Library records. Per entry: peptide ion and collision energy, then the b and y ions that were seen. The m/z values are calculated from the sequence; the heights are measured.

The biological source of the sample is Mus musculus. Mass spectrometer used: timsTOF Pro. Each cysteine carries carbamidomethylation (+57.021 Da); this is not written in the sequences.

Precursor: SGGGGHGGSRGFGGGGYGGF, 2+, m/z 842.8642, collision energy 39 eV
443.193 , 38 "y4"; 453.184 , 62 "b6"; 510.206 , 45 "b7"; 557.235 , 62 "y6"; 614.257 , 40 "y7"; 654.259 , 70 "b9"; 671.278 , 52 "y8"; 810.360 , 57 "b10"; 867.382 , 100 "b11"; 875.368 , 48 "y10";
1014.450 , 48 "b12"; 1031.469 , 50 "y11"; 1071.471 , 37 "b13"

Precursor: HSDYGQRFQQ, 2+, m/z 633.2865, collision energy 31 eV
340.125 , 59 "b3"; 503.188 , 100 "b4"; 560.210 , 82 "b5"; 578.305 , 35 "y4"; 688.269 , 37 "b6"; 706.363 , 47 "y5"; 763.385 , 19 "y6"; 844.370 , 50 "b7"; 926.448 , 30 "y7"; 1041.475 , 49 "y8"

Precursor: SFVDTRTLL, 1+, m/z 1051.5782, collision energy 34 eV
334.176 , 16 "b3"; 502.335 , 18 "y4"; 603.382 , 100 "y5"; 706.352 , 14 "b6"; 718.409 , 24 "y6"; 807.400 , 16 "b7"; 920.484 , 26 "b8"

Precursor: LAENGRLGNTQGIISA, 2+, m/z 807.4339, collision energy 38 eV
314.171 , 100 "b3"; 428.214 , 55 "b4"; 460.277 , 47 "y5"; 588.335 , 61 "y6"; 641.337 , 50 "b6"; 689.383 , 88 "y7"; 754.421 , 40 "b7"; 811.442 , 39 "b8"; 925.485 , 42 "b9"; 973.531 , 45 "y10";
1026.533 , 18 "b10"

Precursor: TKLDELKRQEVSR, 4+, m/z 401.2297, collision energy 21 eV
343.234 , 12 "b3"; 361.219 , 25 "y3"; 387.714 , 24 "y6 2+"; 451.762 , 72 "y7 2+"; 458.261 , 75 "b4"; 490.262 , 15 "y4"; 508.304 , 41 "y8 2+"; 572.825 , 46 "y9 2+"; 587.304 , 100 "b5"; 618.321 , 31 "y5";
621.346 , 18 "b10 2+"; 630.339 , 54 "y10 2+"; 686.881 , 79 "y11 2+"; 700.388 , 20 "b6"; 774.422 , 14 "y6"

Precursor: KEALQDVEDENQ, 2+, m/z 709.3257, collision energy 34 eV
505.189 , 50 "y4"; 570.325 , 68 "b5"; 634.231 , 28 "y5"; 685.352 , 51 "b6"; 784.420 , 46 "b7"; 848.327 , 52 "y7"; 913.463 , 8 "b8"; 976.385 , 100 "y8"; 1028.490 , 31 "b9"

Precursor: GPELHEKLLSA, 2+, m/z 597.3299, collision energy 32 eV
403.255 , 74 "y4"; 531.350 , 32 "y5"; 534.267 , 75 "b5"; 660.393 , 87 "y6"; 663.310 , 64 "b6"; 791.405 , 100 "b7"; 797.452 , 49 "y7"; 904.489 , 41 "b8"; 910.536 , 65 "y8"; 1017.573 , 38 "b9"

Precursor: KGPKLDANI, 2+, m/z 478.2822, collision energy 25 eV
411.271 , 42 "b4"; 432.209 , 30 "y4"; 524.355 , 60 "b5"; 545.293 , 30 "y5"; 639.382 , 36 "b6"; 673.388 , 40 "y6"; 710.420 , 63 "b7"; 770.441 , 51 "y7"; 824.462 , 100 "b8"; 827.462 , 54 "y8"

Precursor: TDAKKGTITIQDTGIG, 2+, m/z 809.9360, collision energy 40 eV
347.193 , 61 "y4"; 416.214 , 100 "b4"; 462.219 , 18 "y5"; 544.309 , 84 "b5"; 590.278 , 17 "y6"; 601.330 , 63 "b6"; 702.378 , 66 "b7"; 703.362 , 36 "y7"; 804.410 , 18 "y8"; 815.462 , 56 "b8";
916.510 , 47 "b9"; 917.494 , 29 "y9"; 1029.594 , 15 "b10"

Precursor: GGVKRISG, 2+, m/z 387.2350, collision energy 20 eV
432.257 , 24 "y4"; 498.315 , 18 "b5"; 560.352 , 100 "y5"; 611.399 , 24 "b6"; 659.420 , 34 "y6"; 698.431 , 8 "b7"; 716.441 , 18 "y7"

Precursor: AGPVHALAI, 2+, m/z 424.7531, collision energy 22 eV
462.246 , 16 "b5"; 533.283 , 54 "b6"; 623.388 , 37 "y6"; 646.367 , 100 "b7"; 717.404 , 15 "b8"; 720.440 , 39 "y7"; 777.462 , 39 "y8"

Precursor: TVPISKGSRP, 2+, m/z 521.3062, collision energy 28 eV
298.176 , 52 "b3"; 359.204 , 55 "y3"; 411.260 , 38 "b4"; 416.225 , 31 "y4"; 544.320 , 36 "y5"; 631.352 , 78 "y6"; 683.409 , 38 "b7"; 744.436 , 73 "y7"; 841.489 , 100 "y8"

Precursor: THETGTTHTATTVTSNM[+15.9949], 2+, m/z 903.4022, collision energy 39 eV
367.128 , 60 "y3"; 368.156 , 48 "b3"; 468.176 , 72 "y4"; 469.204 , 100 "b4"; 567.244 , 54 "y5"; 627.273 , 19 "b6"; 668.292 , 39 "y6"; 728.321 , 46 "b7"; 865.380 , 55 "b8"; 941.424 , 33 "y9";
966.428 , 39 "b9"; 1078.483 , 37 "y10"